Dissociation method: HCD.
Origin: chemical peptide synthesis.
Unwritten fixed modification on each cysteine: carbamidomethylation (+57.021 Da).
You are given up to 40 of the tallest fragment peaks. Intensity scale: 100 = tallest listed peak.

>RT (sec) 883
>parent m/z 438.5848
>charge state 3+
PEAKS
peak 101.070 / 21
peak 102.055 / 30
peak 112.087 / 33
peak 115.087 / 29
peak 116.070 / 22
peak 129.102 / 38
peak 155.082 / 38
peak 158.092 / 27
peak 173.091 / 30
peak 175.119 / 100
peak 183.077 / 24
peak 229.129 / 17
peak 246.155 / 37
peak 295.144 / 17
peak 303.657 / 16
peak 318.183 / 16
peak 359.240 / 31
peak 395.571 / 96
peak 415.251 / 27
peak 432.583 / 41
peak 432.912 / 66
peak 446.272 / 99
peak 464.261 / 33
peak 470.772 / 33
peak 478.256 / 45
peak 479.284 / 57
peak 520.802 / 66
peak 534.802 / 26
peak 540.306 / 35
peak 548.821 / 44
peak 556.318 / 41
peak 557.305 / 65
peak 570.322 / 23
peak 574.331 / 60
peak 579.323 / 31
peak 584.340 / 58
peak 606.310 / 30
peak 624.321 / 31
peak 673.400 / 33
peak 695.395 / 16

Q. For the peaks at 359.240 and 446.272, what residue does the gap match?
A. That is a gap of 87.032, so it matches serine (S) (residue mass 87.032).

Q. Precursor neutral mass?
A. Taking the proton mass 1.00728 off the m/z and then multiplying by 3 gives 1312.733 Da.

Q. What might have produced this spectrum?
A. EARQRVQSLAR - confident, 99%

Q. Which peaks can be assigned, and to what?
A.
m/z 101.070: imm Q
m/z 102.055: a1
m/z 112.087: imm R-NH3
m/z 158.092: y1-NH3
m/z 173.091: a2
m/z 175.119: y1
m/z 183.077: b2-H2O
m/z 229.129: y2-NH3
m/z 246.155: y2
m/z 359.240: y3
m/z 395.571: y10+++
m/z 415.251: y7++
m/z 432.583: p-H2O+++
m/z 432.912: p-NH3+++
m/z 446.272: y4
m/z 470.772: y8-NH3++
m/z 478.256: b8++
m/z 479.284: y8++
m/z 534.802: b9++
m/z 548.821: y9-NH3++
m/z 556.318: y5-H2O
m/z 557.305: y5-NH3
m/z 570.322: b10++
m/z 574.331: y5
m/z 584.340: y10-NH3++
m/z 624.321: b5-NH3
m/z 673.400: y6